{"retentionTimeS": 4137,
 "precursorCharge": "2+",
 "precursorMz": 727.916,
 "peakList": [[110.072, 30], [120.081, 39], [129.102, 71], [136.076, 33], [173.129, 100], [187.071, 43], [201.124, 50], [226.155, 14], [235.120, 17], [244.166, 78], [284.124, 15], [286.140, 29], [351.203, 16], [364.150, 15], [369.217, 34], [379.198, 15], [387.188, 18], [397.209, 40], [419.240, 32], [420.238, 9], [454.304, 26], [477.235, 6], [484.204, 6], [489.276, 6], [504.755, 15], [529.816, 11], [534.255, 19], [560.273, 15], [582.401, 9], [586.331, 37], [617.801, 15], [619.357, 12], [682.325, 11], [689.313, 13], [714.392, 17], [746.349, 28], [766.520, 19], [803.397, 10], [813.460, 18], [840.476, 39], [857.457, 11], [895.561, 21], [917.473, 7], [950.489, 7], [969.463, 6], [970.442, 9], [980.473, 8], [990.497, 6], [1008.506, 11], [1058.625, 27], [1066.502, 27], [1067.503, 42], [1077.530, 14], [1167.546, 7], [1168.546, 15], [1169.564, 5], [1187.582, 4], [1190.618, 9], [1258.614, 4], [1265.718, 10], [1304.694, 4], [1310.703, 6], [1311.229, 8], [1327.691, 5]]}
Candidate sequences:
1. [-17.0265]-QATIYEALKPIPK 99%
Elemental formula: C69H111N15O19 | Share of listed intensity explained: 35% | Cleavages seen: 7 of 12 | Observed mass: 1453.817 Da | Order not fixed by the main ion series: Q1-T3, A7-L8, P10-I11, P12-K13
Peak assignments:
- y1-H2O, 129.102
- immonium Y, 136.076
- y2-H2O, 226.155
- y2, 244.166
- b3, 284.124
- int. YEA, 364.150
- a4, 369.217
- b4-H2O, 379.198
- b4, 397.209
- y4, 454.304
- int. IYEA, 477.235
- y9^2, 529.816
- b5, 560.273
- y5, 582.401
- b6, 689.313
- y7, 766.520
- y8, 895.561
- y9, 1058.625
Another precursor seems to contribute: THRPPQSGFPEEQLLLSDQQSLPFR, charge 4, m/z 727.62; its peaks: y3 419.240, y5 619.357, y8 990.497, b9 1008.506, y9 1077.530, y10 1190.618

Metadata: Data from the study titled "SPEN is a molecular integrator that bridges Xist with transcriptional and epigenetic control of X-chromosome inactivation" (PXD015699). This one is from Mus musculus. Nuclear extracts from 50 million cells, sonication and Benzonase digestion, overnight GFP-trap magnetic agarose immunoprecipitation, five washes. Digested with trypsin. Which instrument and fragmentation? Q Exactive HF-X and HCD.